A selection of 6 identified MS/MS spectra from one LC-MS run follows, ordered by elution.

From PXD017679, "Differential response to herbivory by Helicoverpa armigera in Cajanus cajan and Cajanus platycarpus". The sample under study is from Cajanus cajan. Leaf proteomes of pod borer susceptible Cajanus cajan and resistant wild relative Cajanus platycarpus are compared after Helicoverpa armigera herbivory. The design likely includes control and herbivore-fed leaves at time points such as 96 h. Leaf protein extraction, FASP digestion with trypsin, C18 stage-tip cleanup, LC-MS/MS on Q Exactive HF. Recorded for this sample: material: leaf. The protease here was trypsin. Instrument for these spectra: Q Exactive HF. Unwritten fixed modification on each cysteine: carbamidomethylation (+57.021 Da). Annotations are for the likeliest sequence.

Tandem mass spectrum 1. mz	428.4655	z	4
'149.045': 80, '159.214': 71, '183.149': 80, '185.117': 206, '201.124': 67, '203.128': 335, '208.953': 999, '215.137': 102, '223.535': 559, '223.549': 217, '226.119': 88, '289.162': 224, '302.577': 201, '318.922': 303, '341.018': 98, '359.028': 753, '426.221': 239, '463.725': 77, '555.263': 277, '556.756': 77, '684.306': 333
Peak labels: {"y2": 289.162, "y3": 426.221, "y7++": 463.725, "y4": 555.263, "y9++": 556.756, "y5": 684.306}
Hits:
1) KVELEGENKEEHNR [strong, 90%]
Molecular formula: C70H115N23O27
Precursor mass error: -0.2 ppm
Order taken from the database: K1-E5, G6-E7, N8-K9, N13-R14

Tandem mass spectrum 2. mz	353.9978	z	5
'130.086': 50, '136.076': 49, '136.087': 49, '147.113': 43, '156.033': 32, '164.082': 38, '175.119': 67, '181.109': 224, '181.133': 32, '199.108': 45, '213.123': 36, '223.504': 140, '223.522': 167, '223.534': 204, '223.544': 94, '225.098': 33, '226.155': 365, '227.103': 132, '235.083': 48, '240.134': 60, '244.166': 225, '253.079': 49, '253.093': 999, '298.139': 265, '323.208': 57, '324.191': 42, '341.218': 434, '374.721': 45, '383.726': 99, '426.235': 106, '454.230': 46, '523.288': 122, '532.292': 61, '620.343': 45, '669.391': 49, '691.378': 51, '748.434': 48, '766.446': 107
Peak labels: {"y1-NH3": 130.086, "y1": 147.113, "internal-PE-CO": 199.108, "a2": 225.098, "y2-H2O": 226.155, "internal-PE": 227.103, "b2-H2O": 235.083, "internal-APA": 240.134, "y2": 244.166, "b2": 253.093, "internal-PEA": 298.139, "y3-H2O": 323.208, "y3-NH3": 324.191, "y3": 341.218, "y7-H2O++": 374.721, "y7++": 383.726, "internal-KPEA": 426.235, "y10-H2O++": 523.288, "y10++": 532.292, "internal-PKPEAP": 620.343, "y6": 669.391, "y7-H2O": 748.434, "y7": 766.446}
Hits:
1) HDPKPKPEAPAEKPPK [strong, 90%]
Molecular formula: C80H128N22O23
Precursor mass error: +0.2 ppm
Order taken from the database: H1-D2, P3-K6, P7-A9, A11-K13

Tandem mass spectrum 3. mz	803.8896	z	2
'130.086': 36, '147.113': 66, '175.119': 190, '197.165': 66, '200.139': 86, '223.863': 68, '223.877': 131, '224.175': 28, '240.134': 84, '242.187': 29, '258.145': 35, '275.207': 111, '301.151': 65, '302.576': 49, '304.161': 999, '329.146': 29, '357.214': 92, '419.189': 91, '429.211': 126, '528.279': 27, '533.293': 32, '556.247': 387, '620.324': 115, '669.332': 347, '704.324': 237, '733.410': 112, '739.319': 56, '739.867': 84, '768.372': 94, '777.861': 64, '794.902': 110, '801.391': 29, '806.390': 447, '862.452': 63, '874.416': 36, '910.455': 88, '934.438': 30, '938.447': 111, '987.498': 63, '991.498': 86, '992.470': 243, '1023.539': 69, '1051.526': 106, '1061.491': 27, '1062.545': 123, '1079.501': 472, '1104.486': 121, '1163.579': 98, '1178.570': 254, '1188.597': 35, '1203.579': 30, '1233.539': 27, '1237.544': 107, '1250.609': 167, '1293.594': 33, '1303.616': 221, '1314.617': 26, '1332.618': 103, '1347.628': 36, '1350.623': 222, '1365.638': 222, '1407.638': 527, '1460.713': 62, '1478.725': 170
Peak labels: {"y1": 175.119, "b2": 200.139, "b3-NH3": 240.134, "y2": 304.161, "internal-GGDV": 329.146, "y3": 419.189, "b5": 429.211, "b6": 528.279, "y4": 556.247, "y5": 669.332, "y12++": 704.324, "y13++": 768.372, "b8": 801.391, "y6": 806.390, "a9": 910.455, "b9": 938.447, "y7": 992.470, "a10": 1023.539, "b10": 1051.526, "y8-H2O": 1061.491, "y8": 1079.501, "y9": 1178.570, "b11": 1188.597, "y10": 1293.594, "b12": 1303.616, "y11-H2O": 1332.618, "y11": 1350.623, "y12": 1407.638}
Hits:
1) AKGGDVSWHIHDER [very strong, 99%]
Molecular formula: C69H103N23O22
Precursor mass error: -0.1 ppm
Order taken from the database: none

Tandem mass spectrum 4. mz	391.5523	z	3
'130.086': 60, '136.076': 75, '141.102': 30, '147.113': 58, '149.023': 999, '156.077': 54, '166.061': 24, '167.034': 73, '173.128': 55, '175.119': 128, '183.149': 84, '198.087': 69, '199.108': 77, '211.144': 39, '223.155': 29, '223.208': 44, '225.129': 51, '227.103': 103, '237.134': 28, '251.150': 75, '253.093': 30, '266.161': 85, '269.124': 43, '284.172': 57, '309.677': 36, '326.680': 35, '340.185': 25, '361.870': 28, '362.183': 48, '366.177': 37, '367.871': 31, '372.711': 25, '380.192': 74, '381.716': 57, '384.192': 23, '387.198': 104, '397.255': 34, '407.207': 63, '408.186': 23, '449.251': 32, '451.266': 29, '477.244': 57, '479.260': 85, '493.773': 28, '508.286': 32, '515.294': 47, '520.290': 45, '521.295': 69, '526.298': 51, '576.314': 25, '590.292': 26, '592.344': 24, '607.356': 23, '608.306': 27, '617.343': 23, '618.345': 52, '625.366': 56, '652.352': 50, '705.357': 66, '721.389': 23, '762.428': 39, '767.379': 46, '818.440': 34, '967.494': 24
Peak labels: {"y1-NH3": 130.086, "a2": 141.102, "y1": 147.113, "y2-H2O": 266.161, "y2": 284.172, "y9+++": 367.871, "y6-H2O++": 372.711, "y6++": 381.716, "y3": 397.255, "y8-H2O++": 493.773, "y4-H2O": 508.286, "y4": 526.298, "y5-H2O": 607.356, "y5": 625.366, "y6": 762.428}
Hits:
1) APELHVEIHK [strong, 90%]
Molecular formula: C53H85N15O15
Precursor mass error: +0.1 ppm
Order taken from the database: P2-L4

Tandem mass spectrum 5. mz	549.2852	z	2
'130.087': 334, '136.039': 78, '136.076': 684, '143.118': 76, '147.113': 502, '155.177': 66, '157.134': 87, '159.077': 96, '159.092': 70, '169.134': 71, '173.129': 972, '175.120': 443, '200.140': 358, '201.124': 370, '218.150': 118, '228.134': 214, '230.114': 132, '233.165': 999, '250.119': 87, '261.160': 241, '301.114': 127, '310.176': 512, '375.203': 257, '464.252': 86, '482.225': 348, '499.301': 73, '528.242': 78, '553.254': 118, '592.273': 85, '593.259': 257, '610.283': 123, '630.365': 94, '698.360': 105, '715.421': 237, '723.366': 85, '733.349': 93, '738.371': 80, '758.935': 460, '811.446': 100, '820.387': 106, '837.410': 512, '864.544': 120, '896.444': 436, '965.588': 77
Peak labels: {"y1-NH3": 130.087, "imm. Y": 136.076, "y1": 147.113, "internal-IN-CO": 200.140, "internal-IN": 228.134, "a2": 233.165, "b2": 261.160, "internal-QGD": 301.114, "y2": 310.176, "b3": 375.203, "y4": 482.225, "y5-H2O": 592.273, "y5-NH3": 593.259, "y5": 610.283, "y6": 723.366, "y7-NH3": 820.387, "y7": 837.410}
Hits:
1) FINIQGDYK [very strong, 99%]
Molecular formula: C51H76N12O15
Precursor mass error: +0.5 ppm
Order taken from the database: F1-I2, G6-D7

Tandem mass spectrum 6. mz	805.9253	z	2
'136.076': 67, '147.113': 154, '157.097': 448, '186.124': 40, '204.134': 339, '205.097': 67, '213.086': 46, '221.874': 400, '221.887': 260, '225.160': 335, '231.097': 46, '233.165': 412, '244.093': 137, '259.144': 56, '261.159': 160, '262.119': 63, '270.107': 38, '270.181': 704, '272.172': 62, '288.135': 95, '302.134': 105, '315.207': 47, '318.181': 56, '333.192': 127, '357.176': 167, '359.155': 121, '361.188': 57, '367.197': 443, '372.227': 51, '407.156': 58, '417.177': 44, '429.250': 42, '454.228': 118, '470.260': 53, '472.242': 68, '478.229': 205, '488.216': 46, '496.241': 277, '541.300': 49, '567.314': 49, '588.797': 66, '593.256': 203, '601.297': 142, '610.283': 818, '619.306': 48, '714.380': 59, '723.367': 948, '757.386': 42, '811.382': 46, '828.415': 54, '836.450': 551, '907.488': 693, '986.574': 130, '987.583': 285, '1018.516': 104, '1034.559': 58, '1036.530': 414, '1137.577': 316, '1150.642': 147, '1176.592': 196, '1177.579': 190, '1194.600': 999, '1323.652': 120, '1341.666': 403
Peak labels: {"imm. Y": 136.076, "y1": 147.113, "b2": 157.097, "y2-H2O": 186.124, "y2": 204.134, "internal-FG": 205.097, "internal-TE-H2O": 213.086, "internal-TE": 231.097, "internal-LF-CO": 233.165, "internal-NE": 244.093, "internal-LF": 261.159, "b3": 270.181, "internal-TEA": 302.134, "internal-LFG": 318.181, "internal-LNE": 357.176, "internal-GTEA": 359.155, "y3": 367.197, "internal-NEY": 407.156, "internal-LLNE": 470.260, "y4-H2O": 478.229, "y4": 496.241, "y11-H2O++": 588.797, "y5-NH3": 593.256, "y5": 610.283, "y6": 723.367, "b8-H2O": 757.386, "y7": 836.450, "y8": 907.488, "y9-H2O": 1018.516, "y9": 1036.530, "y10": 1137.577, "y11-H2O": 1176.592, "y11-NH3": 1177.579, "y11": 1194.600, "y12-H2O": 1323.652, "y12": 1341.666}
Hits:
1) GVLFGTEALLNEYGK [very strong, 99%]
Molecular formula: C74H115N17O23
Precursor mass error: +0.5 ppm
Order taken from the database: G1-V2